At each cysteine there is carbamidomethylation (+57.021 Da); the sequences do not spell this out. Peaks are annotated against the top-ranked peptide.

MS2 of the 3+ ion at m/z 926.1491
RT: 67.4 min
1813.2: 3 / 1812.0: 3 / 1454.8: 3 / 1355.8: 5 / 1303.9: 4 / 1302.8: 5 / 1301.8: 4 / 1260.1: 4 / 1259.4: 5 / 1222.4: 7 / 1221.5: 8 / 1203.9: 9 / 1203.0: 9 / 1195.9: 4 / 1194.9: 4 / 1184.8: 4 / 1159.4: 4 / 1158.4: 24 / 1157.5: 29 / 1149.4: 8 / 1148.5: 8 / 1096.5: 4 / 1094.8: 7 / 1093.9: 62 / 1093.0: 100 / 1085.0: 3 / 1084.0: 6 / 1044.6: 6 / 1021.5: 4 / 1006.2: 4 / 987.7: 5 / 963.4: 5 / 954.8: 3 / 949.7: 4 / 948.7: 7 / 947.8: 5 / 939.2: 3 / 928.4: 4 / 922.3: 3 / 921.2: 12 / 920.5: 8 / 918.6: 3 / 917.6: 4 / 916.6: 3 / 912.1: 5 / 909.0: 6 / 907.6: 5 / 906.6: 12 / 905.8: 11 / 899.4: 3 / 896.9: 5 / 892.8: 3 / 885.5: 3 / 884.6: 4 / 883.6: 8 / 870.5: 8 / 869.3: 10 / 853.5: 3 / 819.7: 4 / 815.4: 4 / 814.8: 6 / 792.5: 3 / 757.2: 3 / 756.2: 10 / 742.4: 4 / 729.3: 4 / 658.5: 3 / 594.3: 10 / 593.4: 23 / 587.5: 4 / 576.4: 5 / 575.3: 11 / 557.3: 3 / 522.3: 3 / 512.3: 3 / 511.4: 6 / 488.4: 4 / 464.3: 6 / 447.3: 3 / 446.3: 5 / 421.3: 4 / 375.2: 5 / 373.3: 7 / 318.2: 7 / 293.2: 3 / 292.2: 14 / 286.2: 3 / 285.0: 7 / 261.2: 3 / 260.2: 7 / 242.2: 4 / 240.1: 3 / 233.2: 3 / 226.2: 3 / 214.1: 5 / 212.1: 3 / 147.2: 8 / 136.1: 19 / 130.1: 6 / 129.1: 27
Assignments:
mz,ion
147.2,y1 +K
260.2,y2 +L
373.3,y3 +L
488.4,y4 +D
587.5,y5 +V
658.5,y6 +A
883.6,y8 +PQ
1194.9,y11 +PLT
756.2,y13^2 +CR
905.8,y16^2 +AVE
1093.0,y19^2 +PNY
1157.5,y20^2 +E
1221.5,y21^2 +K
1302.8,y22^2 +Y
869.3,y22^3
464.3,b4
593.4,b5 +E
1203.0,b21^2
1259.4,b22^2 +L
129.1,y1-H2O
242.2,y2-H2O
318.2,b3-H2O
446.3,b4-H2O
575.3,b5-H2O
1021.5,b9-NH3
920.5,precursor-H2O^3
136.1,imm(Y)
576.4,b5-H2O M+1
594.3,b5 M+1
884.6,y8 M+1
Rank 1: ATYKEPNYAVECRPLTPQAVDLLK (near certain)
PTMs: only the fixed ones
Elemental formula: C124H198N32O38S
Precursor error: -0.4 ppm
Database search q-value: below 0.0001
Organism: Toxoplasma gondii
Order taken from the database: A1-T2, P6-Y8, A9-E11, C12-R13, P14-T16, P17-Q18

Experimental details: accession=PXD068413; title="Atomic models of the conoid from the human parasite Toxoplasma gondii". The sample is from Toxoplasma gondii. Proteins were subjected to digestion with trypsin. Measurements were performed with Orbitrap Eclipse as the instrument. Fragment m/z values are accurate only to about 0.5.